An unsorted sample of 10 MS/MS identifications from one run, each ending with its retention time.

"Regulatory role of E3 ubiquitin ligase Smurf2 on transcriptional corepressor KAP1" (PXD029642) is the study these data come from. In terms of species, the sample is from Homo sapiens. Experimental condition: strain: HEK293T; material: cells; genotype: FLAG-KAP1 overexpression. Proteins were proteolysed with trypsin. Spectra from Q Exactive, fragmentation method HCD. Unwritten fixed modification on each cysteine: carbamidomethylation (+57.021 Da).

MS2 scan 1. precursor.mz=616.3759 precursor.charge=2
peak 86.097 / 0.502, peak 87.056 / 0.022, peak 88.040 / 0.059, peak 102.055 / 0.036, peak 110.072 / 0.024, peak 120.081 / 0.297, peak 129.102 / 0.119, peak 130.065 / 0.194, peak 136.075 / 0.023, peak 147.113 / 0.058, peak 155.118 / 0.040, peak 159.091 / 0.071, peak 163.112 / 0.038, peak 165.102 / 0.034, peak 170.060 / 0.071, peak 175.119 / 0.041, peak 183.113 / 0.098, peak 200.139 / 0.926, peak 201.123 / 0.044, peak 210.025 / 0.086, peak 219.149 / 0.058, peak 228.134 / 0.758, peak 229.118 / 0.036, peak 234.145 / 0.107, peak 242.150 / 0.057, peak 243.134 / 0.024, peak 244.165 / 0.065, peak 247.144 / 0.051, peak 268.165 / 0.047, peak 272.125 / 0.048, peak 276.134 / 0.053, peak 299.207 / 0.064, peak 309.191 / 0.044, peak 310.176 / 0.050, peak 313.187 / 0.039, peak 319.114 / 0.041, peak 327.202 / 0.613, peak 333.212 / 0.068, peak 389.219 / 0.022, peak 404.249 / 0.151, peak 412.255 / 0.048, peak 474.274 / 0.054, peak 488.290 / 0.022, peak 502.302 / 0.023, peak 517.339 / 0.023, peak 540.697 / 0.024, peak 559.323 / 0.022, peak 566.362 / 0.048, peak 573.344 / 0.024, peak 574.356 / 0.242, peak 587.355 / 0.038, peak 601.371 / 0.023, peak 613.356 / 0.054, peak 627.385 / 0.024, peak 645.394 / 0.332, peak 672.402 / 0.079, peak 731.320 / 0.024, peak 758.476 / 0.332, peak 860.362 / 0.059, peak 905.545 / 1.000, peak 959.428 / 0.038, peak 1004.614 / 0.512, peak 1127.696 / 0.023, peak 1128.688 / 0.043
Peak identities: y1+ +K at 147.113; y2+ +S at 234.145; y3+ +V at 333.212; y4+ +A at 404.249; y5+ +I at 517.339; y6+ +G at 574.356; y7+ +A at 645.394; y8+ +L at 758.476; y9+ +F at 905.545; y10+ +V at 1004.614; b2+ +NL at 228.134; b3+ +V at 327.202; b4+ +F at 474.274; b5+ +L at 587.355; y1-H2O+ at 129.102; y7-H2O+ at 627.385; b3-H2O+ at 309.191; b3-NH3+ at 310.176; a1+ at 87.056; a2+ at 200.139; a3+ at 299.207; VF-CO internal at 219.149; LAG internal at 242.150; VF internal at 247.144; AGIA internal at 313.187; FLAG internal at 389.219; imm L/I at 86.097; imm F at 120.081
Best candidate: NLVFLAGIAVSK
Chance of being right: 99%
Close rivals: -
RT (min): 67.9

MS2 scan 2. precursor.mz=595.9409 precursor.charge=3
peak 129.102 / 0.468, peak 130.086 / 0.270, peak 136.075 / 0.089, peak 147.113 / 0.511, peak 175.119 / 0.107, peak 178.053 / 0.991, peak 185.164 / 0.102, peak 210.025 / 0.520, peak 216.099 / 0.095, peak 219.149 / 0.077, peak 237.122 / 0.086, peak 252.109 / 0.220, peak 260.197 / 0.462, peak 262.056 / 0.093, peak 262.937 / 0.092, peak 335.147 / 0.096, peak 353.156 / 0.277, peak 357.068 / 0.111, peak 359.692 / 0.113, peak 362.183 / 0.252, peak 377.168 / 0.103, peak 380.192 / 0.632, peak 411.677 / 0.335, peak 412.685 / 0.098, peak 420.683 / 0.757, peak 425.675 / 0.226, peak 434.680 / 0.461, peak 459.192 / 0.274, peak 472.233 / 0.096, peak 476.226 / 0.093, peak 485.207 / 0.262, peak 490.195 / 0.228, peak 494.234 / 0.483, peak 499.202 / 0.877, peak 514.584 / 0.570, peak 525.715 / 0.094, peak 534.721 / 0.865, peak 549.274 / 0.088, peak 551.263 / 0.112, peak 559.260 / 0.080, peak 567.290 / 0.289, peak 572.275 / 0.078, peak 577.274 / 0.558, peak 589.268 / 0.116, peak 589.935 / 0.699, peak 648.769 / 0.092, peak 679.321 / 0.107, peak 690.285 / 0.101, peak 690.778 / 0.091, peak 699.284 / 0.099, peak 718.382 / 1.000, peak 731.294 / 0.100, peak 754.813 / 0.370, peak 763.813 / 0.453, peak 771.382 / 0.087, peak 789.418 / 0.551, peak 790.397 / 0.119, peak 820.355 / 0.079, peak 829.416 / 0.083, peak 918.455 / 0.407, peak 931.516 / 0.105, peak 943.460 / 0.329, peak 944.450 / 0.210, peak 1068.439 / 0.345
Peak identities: y1+ +K at 147.113; y2+ +I at 260.197; y6+ at 718.382; y6++ at 359.692; y7+ +A at 789.418; y8+ +E at 918.455; y13+++ at 514.584; b6+ at 731.294; b7++ +H at 434.680; b8++ +E at 499.202; b9+ +A at 1068.439; b9++ at 534.721; b11++ +PM at 648.769; b12++ +T at 699.284; b13++ +E at 763.813; b14++ +I at 820.355; y1-H2O+ at 129.102; y1-NH3+ at 130.086; b7-H2O++ at 425.675; b8-H2O++ at 490.195; b9-H2O++ at 525.715; b12-H2O++ at 690.285; b12-NH3++ at 690.778; b13-H2O++ at 754.813; precursor-H2O+++ at 589.935; PMTE internal at 459.192; PMTEI internal at 572.275
Best candidate: EDERNSHEAPMTEIK
Chance of being right: 99%
Close rivals: -
RT (min): 27.8

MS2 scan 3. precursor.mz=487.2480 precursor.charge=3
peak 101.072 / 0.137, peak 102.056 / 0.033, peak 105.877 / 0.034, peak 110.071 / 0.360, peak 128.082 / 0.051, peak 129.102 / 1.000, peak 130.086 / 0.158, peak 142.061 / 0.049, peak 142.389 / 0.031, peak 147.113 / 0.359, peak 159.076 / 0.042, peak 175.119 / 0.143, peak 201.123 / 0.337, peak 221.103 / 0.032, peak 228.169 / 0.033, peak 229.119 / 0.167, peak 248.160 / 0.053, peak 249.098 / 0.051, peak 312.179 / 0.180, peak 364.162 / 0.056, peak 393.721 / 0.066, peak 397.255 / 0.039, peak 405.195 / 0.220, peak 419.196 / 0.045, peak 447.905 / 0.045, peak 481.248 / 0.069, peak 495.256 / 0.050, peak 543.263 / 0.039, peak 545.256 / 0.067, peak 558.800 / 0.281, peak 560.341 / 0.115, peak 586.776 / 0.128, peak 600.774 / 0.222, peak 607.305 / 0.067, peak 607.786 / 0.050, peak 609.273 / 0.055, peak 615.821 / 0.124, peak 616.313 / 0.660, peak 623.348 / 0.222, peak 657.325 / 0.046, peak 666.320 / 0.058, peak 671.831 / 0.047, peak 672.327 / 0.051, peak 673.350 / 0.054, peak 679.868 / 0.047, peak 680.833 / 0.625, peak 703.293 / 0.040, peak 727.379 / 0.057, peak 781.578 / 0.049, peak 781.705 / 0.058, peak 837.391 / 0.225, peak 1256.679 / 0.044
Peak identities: y1+ +K at 147.113; y3+ +HL at 397.255; y5+ +PE at 623.348; y5++ at 312.179; y9++ at 558.800; y10++ +D at 616.313; y11++ +E at 680.833; b2+ +VE at 229.119; b7+ at 837.391; b7++ at 419.196; b10++ +PEH at 600.774; y1-H2O+ at 129.102; y1-NH3+ at 130.086; y10-H2O++ at 607.305; y11-H2O++ at 671.831; y11-NH3++ at 672.327; a2+ at 201.123; precursor-H2O+++ at 481.248; HPE internal at 364.162; imm E at 102.056; imm H at 110.071
Best candidate: VEDERAHPEHLK
Chance of being right: 99%
Close rivals: -
RT (min): 16.6

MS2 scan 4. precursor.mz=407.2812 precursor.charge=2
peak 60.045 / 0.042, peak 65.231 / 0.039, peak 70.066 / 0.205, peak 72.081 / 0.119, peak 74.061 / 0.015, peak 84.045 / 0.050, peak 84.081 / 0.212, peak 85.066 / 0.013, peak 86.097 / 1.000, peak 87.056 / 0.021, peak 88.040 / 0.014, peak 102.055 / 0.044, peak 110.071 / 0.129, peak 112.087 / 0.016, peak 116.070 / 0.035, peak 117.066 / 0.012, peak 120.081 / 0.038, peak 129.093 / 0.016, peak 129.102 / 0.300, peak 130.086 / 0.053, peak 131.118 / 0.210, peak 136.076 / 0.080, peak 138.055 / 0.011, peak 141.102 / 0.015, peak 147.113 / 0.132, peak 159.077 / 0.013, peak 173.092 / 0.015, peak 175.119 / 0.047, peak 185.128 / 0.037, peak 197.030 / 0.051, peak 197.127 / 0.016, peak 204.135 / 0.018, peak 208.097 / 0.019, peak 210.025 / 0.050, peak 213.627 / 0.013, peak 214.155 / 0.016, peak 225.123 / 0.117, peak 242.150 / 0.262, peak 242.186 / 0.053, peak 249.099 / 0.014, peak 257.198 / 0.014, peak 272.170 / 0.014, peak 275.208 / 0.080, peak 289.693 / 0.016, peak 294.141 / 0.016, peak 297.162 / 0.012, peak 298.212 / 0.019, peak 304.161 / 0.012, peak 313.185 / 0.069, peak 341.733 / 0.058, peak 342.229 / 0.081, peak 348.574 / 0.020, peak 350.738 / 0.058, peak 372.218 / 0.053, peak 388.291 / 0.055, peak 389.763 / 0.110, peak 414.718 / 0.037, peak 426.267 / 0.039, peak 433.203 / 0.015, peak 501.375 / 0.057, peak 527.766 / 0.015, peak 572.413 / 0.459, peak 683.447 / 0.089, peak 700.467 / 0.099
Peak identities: y1+ +K at 147.113; y2+ +K at 275.208; y3+ +I at 388.291; y4+ +I at 501.375; y5+ +A at 572.413; y6+ +Q at 700.467; y6++ at 350.738; b2+ +LQ at 242.150; b3+ +A at 313.185; b4+ +I at 426.267; y1-H2O+ at 129.102; y1-NH3+ at 130.086; y2-H2O+ at 257.198; y6-NH3+ at 683.447; y6-NH3++ at 342.229; b2-NH3+ at 225.123; a2+ at 214.155; AI internal at 185.128; IK internal at 242.186; AII internal at 298.212; imm Q-NH3 at 84.045; imm K-NH3 at 84.081; imm L/I at 86.097
Best candidate: LQAIIKK
Chance of being right: 99%
Close rivals: -
RT (min): 24.6

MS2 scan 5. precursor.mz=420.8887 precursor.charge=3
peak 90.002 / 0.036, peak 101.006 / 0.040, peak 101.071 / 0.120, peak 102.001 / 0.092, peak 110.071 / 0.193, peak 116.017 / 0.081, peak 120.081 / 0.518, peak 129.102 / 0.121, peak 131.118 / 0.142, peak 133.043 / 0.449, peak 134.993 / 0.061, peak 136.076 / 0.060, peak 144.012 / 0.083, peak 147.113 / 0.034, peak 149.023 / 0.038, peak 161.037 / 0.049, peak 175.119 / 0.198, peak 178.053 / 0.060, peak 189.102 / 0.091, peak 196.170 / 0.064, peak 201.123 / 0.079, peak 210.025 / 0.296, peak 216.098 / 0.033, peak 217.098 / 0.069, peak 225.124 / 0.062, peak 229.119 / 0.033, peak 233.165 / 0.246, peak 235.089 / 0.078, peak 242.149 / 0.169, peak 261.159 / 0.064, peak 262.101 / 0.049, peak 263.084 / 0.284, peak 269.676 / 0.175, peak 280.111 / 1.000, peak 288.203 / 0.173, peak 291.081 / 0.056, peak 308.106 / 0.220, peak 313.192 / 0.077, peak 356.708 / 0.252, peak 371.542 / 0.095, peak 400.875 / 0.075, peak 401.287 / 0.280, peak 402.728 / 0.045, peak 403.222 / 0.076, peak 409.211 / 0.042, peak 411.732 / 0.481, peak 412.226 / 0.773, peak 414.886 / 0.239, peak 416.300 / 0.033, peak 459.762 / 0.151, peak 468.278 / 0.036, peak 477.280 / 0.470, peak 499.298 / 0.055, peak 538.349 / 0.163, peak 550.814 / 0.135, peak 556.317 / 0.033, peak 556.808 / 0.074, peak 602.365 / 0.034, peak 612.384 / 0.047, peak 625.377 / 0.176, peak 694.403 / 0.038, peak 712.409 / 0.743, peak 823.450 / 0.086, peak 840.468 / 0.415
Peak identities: y1+ +R at 175.119; y2+ +I at 288.203; y3+ +L at 401.287; y4+ +H at 538.349; y4++ at 269.676; y5+ +S at 625.377; y5++ at 313.192; y6+ +S at 712.409; y6++ at 356.708; y7+ +Q at 840.468; y8++ +I at 477.280; y9++ +F at 550.814; b2+ +CF at 308.106; y6-H2O+ at 694.403; y7-H2O++ at 411.732; y7-NH3++ at 412.226; y8-H2O++ at 468.278; a1+ at 133.043; a2+ at 280.111; precursor-H2O+++ at 414.886; QS internal at 216.098; FI-CO internal at 233.165; IQ internal at 242.149; FI internal at 261.159; imm Q at 101.071; imm H at 110.071; imm F at 120.081
Best candidate: CFIQSSHLIR
Chance of being right: 99%
Close rivals: -
RT (min): 42.7

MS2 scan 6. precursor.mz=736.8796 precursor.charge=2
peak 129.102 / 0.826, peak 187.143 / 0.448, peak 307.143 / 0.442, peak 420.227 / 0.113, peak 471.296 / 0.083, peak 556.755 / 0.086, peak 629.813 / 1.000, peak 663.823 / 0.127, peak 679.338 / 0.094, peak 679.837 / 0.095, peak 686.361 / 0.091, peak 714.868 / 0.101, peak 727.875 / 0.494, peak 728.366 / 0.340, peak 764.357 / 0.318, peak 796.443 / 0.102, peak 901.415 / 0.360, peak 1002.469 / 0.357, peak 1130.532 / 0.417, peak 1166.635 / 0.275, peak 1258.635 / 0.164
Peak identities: y2+ +CK at 307.143; y3+ +L at 420.227; y6+ +SQE at 764.357; y7+ +H at 901.415; y8+ +T at 1002.469; y9+ +Q at 1130.532; y10+ +K at 1258.635; y10++ at 629.813; y11++ +I at 686.361; b4+ at 471.296; b7+ +THS at 796.443; b10+ +QEL at 1166.635; b11++ +C at 663.823; y1-H2O+ at 129.102; y9-H2O++ at 556.755; a2+ at 187.143; precursor-H2O++ at 727.875; precursor-NH3++ at 728.366
Best candidate: TIKQTHSQELCK
Chance of being right: 99%
Close rivals: -
RT (min): 16.3

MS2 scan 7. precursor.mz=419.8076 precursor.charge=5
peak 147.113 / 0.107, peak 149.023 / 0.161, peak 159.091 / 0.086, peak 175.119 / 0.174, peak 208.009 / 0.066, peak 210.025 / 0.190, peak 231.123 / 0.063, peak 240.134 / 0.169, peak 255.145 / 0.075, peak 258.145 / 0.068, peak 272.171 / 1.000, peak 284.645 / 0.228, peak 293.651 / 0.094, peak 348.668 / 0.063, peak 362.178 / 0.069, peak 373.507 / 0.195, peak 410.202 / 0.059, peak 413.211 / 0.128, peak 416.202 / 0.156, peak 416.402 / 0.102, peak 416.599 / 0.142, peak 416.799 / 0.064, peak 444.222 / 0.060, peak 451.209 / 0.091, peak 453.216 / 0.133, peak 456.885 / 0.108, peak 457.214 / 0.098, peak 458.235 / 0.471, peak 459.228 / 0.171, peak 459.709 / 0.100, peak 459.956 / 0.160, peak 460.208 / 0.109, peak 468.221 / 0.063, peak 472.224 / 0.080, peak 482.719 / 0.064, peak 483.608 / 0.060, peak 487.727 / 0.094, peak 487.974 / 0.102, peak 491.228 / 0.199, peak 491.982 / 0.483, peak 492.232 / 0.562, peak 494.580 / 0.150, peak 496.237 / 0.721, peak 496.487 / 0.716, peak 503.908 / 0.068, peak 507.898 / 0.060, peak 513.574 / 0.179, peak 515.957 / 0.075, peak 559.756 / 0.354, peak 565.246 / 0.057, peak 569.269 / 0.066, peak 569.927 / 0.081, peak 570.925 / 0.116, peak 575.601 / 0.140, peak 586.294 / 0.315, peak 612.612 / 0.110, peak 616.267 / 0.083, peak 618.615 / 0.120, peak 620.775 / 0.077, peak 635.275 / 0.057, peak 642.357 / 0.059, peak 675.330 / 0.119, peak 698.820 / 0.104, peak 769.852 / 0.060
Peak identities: y1+ +R at 175.119; y2+ +P at 272.171; y4+ +GE at 458.235; y5+ +Q at 586.294; y5++ at 293.651; y6++ +H at 362.178; y9++ +GNS at 491.228; y10++ +H at 559.756; y10+++ at 373.507; y11+++ +K at 416.202; y13++ +YE at 769.852; y13+++ at 513.574; y14+++ +W at 575.601; y15+++ +E at 618.615; b12+++ at 503.908; y2-NH3+ at 255.145; y5-NH3+ at 569.269; y5-H2O++ at 284.645; y9-NH3++ at 482.719; precursor-NH3^5 at 416.402; KE-H2O internal at 240.134; KE internal at 258.145; KEW internal at 444.222; imm W at 159.091; precursor-NH3^5 isotope at 416.599; precursor-NH3^5 2nd isotope at 416.799
Best candidate: IKEWYEKHGNSHQGEPR
Chance of being right: 99%
Close rivals: -
RT (min): 23.2

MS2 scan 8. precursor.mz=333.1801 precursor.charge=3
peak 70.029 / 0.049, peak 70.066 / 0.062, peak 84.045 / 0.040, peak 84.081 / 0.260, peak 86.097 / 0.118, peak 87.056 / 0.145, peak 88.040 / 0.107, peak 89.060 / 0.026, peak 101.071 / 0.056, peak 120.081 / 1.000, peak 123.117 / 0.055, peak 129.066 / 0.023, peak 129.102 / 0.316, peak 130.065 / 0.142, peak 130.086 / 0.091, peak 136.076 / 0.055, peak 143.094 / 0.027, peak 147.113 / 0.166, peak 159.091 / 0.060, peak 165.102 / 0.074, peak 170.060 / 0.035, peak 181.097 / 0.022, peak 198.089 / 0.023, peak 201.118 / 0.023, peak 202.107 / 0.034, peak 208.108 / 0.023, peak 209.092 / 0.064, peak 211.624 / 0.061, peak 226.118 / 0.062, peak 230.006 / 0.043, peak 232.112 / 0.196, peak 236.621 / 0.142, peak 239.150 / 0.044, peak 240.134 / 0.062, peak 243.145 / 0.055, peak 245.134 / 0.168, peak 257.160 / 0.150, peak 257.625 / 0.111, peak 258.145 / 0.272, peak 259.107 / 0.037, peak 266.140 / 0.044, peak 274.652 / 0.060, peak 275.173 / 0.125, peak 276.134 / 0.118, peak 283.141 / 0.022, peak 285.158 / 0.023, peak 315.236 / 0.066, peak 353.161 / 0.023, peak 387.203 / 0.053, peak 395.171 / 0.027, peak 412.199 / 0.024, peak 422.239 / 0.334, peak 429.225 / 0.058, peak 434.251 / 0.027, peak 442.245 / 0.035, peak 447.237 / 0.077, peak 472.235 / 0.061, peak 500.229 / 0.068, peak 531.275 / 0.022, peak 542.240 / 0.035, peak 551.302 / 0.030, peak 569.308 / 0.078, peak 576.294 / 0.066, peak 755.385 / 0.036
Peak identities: y1+ +K at 147.113; y2+ +Q at 275.173; y3+ +F at 422.239; y3++ at 211.624; y4+ +F at 569.308; y4++ at 285.158; y5+ +W at 755.385; y6++ +K at 442.245; b2+ +NK at 243.145; b3+ +W at 429.225; b4+ +F at 576.294; y1-H2O+ at 129.102; y1-NH3+ at 130.086; y2-H2O+ at 257.160; y2-NH3+ at 258.145; b2-NH3+ at 226.118; b3-NH3+ at 412.199; a1+ at 87.056; FQ internal at 276.134; imm Q-NH3 at 84.045; imm K-NH3 at 84.081; imm Q at 101.071; imm F at 120.081; imm W at 159.091
Best candidate: NKWFFQK
Chance of being right: 99%
Close rivals: -
RT (min): 48.3

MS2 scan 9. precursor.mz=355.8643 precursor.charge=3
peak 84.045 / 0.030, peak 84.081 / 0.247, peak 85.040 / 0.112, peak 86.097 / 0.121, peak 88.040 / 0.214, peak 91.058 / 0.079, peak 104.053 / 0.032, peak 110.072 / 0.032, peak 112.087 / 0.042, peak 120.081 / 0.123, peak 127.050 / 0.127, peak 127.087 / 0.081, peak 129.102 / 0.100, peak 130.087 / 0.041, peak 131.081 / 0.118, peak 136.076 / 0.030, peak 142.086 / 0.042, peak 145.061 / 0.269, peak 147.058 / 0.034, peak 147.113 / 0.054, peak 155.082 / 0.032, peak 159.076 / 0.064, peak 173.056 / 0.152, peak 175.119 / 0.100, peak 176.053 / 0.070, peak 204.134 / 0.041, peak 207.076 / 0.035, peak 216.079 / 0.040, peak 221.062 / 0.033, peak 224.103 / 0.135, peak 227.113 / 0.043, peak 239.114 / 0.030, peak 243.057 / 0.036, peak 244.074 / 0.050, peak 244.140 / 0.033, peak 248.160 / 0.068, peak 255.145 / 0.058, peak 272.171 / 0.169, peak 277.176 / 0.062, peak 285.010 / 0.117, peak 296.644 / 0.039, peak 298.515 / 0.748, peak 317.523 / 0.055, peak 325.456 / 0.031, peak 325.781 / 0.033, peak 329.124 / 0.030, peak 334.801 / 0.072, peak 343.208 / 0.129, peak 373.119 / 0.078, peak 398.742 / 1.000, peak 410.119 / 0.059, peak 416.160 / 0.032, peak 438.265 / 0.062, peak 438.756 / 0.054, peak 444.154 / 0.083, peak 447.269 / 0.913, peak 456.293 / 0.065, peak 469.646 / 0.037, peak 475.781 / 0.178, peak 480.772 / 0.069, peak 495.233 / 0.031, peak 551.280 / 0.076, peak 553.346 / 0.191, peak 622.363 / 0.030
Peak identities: y1+ +R at 175.119; y2+ +P at 272.171; y3+ +A at 343.208; y4+ +L at 456.293; y5+ +P at 553.346; y5++ at 277.176; y7++ +SR at 398.742; y8++ +P at 447.269; y8+++ at 298.515; y9++ +G at 475.781; y9+++ at 317.523; b2+ +DG at 173.056; y2-NH3+ at 255.145; y8-H2O++ at 438.265; y8-NH3++ at 438.756; b5-H2O+ at 495.233; b6-H2O++ at 296.644; a1+ at 88.040; a2+ at 145.061; GP-CO internal at 127.087; GP internal at 155.082; SR internal at 244.140; PSRPLA internal at 622.363; imm L/I at 86.097; imm R-NH3 at 112.087
Best candidate: DGPSRPLAPR
Chance of being right: 99%
Close rivals: -
RT (min): 23.5

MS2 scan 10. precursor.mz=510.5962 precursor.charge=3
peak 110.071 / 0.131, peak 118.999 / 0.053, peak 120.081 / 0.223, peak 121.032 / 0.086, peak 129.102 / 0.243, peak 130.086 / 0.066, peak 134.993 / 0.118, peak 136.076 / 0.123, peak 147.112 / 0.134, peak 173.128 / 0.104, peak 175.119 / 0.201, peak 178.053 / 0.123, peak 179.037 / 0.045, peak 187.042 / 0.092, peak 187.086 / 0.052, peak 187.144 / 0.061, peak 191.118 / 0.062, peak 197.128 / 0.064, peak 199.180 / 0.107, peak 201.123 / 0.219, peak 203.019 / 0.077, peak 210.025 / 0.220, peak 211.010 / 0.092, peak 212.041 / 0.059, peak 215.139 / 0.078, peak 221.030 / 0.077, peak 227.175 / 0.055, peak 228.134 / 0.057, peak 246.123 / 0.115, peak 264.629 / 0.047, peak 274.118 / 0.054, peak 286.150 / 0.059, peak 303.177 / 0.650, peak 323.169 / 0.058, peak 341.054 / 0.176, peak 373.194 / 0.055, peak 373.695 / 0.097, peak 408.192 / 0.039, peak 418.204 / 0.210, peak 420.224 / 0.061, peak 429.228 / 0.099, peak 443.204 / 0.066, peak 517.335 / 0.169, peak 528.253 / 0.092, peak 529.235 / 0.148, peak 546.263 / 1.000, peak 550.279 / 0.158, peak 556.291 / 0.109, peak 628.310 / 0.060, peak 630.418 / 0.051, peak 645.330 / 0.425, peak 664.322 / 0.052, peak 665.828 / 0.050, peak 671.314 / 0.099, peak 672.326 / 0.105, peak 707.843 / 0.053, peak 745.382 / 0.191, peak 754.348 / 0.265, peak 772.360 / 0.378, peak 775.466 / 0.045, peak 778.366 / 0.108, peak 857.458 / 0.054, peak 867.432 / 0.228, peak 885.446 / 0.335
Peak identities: y1+ +R at 175.119; y2+ +Q at 303.177; y3+ +D at 418.204; y4+ +Q at 546.263; y5+ +V at 645.330; y5++ at 323.169; b4+ at 443.204; b5+ +I at 556.291; b6+ +D at 671.314; b7+ +T at 772.360; b8+ +L at 885.446; y2-NH3+ at 286.150; y4-H2O+ at 528.253; y4-NH3+ at 529.235; y4-H2O++ at 264.629; y5-NH3+ at 628.310; b7-H2O+ at 754.348; b8-H2O+ at 867.432; a2+ at 191.118; TL-CO internal at 187.144; TL-H2O internal at 197.128; TL internal at 215.139; VQ internal at 228.134; imm H at 110.071; imm F at 120.081
Best candidate: AFSHIDTLVQDQR
Chance of being right: 99%
Close rivals: -
RT (min): 43.9